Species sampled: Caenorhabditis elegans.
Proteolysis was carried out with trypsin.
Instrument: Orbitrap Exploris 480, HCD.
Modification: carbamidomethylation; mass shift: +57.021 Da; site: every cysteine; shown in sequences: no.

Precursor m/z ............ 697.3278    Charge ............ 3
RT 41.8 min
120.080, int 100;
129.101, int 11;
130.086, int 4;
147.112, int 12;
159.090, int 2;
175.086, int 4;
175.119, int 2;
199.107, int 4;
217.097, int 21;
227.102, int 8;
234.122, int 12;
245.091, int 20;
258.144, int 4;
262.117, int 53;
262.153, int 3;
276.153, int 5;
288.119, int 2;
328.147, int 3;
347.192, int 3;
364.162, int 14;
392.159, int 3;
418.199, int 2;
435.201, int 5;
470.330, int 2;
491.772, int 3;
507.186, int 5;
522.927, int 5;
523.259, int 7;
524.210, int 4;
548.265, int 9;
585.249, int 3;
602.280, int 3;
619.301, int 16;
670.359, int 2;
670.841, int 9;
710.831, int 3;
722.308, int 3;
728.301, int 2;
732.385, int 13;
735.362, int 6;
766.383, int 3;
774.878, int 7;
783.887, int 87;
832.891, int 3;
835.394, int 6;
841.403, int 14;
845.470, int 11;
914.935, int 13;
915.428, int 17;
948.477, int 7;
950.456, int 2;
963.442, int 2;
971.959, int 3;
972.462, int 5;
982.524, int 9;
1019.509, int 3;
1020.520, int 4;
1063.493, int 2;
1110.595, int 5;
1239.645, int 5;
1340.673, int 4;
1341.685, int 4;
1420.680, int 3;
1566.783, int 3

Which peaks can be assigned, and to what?
| m/z | ion |
|---|---|
| 147.11 | y1 +K |
| 276.15 | y2 +E |
| 347.19 | y3 +A |
| 548.27 | y5 +SN |
| 619.30 | y6 +A |
| 732.39 | y7 +I |
| 845.47 | y8 +L |
| 982.52 | y9 +H |
| 491.77 | y9^2 |
| 1110.60 | y10 +Q |
| 1340.67 | y12 +TE |
| 670.84 | y12^2 |
| 735.36 | y13^2 +E |
| 1566.78 | y14 +P |
| 783.89 | y14^2 |
| 841.40 | y15^2 +D |
| 914.94 | y16^2 +F |
| 971.96 | y17^2 +N |
| 262.12 | b2 +FN |
| 524.21 | b4 +FD |
| 129.10 | y1-H2O |
| 130.09 | y1-NH3 |
| 258.14 | y2-H2O |
| 602.28 | y6-NH3 |
| 774.88 | y14-H2O^2 |
| 832.89 | y15-NH3^2 |
| 245.09 | b2-NH3 |
| 392.16 | b3-NH3 |
| 507.19 | b4-NH3 |
| 963.44 | b17-H2O^2 |
| 234.12 | a2 |
| 199.11 | internal PE-CO |
| 227.10 | internal PE |
| 328.15 | internal PET |
| 585.25 | internal PETEQ |
| 722.31 | internal PETEQH |
| 120.08 | immonium F |
| 972.46 | y17^2 isotope |
| 1341.69 | y12 isotope |

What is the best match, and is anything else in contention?
FNFDPETEQHLIASNAEK
Confidence: probable, 90%

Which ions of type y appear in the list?
y1, y2, y3, y5, y6, y7, y8, y9, y10, y12, y13, y14, y15, y16 and y17.

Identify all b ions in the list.
b2 and b4.

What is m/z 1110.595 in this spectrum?
The peak at m/z 1110.595 comes from y10, that is, the last 10 residues (QHLIASNAEK), charge 1+.

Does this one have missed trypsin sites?
No missed sites.